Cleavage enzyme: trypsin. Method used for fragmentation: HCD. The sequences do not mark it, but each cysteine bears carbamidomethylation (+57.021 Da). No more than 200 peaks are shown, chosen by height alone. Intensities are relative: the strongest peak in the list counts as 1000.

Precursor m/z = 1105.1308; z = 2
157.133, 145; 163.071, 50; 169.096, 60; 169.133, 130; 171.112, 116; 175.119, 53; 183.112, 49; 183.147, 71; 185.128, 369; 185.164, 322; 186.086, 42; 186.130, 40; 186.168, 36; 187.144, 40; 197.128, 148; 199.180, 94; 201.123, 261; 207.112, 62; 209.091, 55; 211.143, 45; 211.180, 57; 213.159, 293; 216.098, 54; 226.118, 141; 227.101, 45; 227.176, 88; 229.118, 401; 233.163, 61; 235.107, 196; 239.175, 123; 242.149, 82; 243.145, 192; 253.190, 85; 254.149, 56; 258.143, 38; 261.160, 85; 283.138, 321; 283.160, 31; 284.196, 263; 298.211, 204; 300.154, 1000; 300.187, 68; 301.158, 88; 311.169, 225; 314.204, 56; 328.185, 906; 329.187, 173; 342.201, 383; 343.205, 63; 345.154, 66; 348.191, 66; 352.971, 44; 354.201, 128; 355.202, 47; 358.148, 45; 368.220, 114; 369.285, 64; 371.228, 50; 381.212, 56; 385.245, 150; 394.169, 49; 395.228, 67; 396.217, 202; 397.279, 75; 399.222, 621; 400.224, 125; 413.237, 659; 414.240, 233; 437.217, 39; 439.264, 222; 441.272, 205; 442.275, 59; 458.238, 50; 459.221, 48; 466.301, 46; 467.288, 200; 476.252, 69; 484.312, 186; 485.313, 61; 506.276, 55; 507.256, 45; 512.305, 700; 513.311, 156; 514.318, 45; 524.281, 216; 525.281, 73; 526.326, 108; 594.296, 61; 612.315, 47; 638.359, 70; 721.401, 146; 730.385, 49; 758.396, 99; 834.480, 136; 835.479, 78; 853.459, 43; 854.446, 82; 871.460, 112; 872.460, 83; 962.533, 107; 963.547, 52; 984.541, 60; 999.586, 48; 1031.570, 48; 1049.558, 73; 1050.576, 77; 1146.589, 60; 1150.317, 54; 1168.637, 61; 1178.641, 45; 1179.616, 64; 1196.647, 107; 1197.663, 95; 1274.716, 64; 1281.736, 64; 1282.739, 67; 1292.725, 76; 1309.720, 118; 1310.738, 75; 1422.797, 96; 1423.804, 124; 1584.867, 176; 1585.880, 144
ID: VLDLAIPVNKPGQLQSFLLSG
ID confidence: fair, 70%
Precursor neutral mass: 2208.247 Da
Annotation: y2 (163.071); a2 (185.164); a2+i (186.168); b2 (213.159); y3-H2O (258.143); PGQ internal (283.138); LAI internal (298.211); DLA internal (300.154); a3 (300.187); DLA internal+i (301.158); PVN internal (311.169); LLS internal (314.204); b3 (328.185); b3+i (329.187); LDL internal (342.201); LDL internal+i (343.205); SFL internal (348.191); y4-H2O (371.228); LDLA internal (413.237); LDLA internal+i (414.240); PVNK internal (439.264); b4 (441.272); b4+i (442.275); a5 (484.312); a5+i (485.313); b5 (512.305); b5+i (513.311); b5+2i (514.318); PGQLQ internal (524.281); PGQLQ internal+i (525.281); y10 (1049.558); y12 (1274.716); y15 (1584.867); y15+i (1585.880)